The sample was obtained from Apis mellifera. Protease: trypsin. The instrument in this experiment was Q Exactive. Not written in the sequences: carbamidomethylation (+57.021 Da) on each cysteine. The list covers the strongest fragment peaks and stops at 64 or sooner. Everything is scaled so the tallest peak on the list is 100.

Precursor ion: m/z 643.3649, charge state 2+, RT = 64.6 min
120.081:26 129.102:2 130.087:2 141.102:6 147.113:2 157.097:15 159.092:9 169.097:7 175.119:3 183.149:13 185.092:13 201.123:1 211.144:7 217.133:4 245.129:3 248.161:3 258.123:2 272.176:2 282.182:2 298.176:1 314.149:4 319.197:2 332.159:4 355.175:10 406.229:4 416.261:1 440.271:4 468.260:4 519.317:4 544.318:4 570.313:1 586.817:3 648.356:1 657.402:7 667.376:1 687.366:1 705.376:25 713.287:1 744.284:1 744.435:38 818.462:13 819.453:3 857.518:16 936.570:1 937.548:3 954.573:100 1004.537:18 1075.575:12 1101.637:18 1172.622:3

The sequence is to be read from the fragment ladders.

Charge 2+ and m/z 643.3649 put the neutral mass of the precursor at 1284.715 Da.

y ions: C-terminus first, starting mass water plus a proton (19.018):
y1 147.113: +128.095 = K
y2 248.161: +101.048 = T
y3 319.197: +71.036 = A
y4 406.229: +87.032 = S
y5 519.317: +113.088 = L/I
y6 648.356: +129.039 = E
y7 705.376: +57.020 = G
y8 818.462: +113.086 = L/I
y9 1004.537: +186.075 = W
y10 1075.575: +71.038 = A
y11 1172.622: +97.047 = P
MH+ - last y ion: 113.10 = L/I

From a start of one proton (1.007), the b ions read from the N-terminal end:
b2 211.144: +210.137 = a gap that may be L/I + P (this step gives no order)
b3 282.182: +71.038 = A
b4 468.260: +186.078 = W

Match = IPAWIGELSATK, mass (calc.) = 1284.708 Da. The steps do not tell L from I, so the letters chosen there are not shown by the ladders.

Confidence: very likely, 90%
Peak labels: y1-H2O = 129.102; y1-NH3 = 130.087; y1 = 147.113; imm. W = 159.092; a2 = 183.149; b2 = 211.144; y2 = 248.161; b3 = 282.182; y3 = 319.197; int PAW = 355.175; y4 = 406.229; b4 = 468.260; y5 = 519.317; y11++ = 586.817; y6 = 648.356; y7-H2O = 687.366; y7 = 705.376; y8 = 818.462; y9 = 1004.537; y10 = 1075.575; y11 = 1172.622